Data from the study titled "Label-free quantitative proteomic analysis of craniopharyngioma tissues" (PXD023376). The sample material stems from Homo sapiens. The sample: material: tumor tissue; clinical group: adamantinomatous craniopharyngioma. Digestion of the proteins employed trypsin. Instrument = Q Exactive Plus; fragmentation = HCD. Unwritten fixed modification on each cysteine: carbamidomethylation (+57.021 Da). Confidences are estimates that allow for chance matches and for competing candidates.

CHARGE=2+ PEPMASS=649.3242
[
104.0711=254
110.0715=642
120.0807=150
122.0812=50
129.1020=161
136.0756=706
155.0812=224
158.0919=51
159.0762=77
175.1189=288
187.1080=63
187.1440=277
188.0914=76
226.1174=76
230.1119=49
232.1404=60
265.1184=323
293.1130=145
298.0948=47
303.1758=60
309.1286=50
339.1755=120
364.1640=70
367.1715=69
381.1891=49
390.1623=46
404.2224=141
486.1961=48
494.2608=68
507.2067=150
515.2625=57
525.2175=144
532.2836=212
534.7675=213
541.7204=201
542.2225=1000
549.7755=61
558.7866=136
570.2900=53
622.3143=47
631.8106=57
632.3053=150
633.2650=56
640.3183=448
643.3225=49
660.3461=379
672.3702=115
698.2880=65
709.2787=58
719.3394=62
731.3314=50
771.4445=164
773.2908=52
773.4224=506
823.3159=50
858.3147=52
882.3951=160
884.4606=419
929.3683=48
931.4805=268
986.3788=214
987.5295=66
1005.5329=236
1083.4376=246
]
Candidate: SAAHCVANVNVR (99%)
Chemical formula: C52H88N20O17S
Calculated mass: 1296.6357 Da
Precursor mass error: -1.4 ppm
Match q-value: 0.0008
From protein: Neutrophil elastase (ELANE, P08246)
Specificity: one end was not made by the enzyme
Peak identities:
  110.07 imm(H)
  640.32 prec-18^2
  175.12 y1
  931.48 y8
  534.77 y9^2
  771.44 y7
  339.18 a4
  672.37 y6
  159.08 b2
  367.17 b4
  570.29 y10^2
  158.09 y1-17
  230.11 b3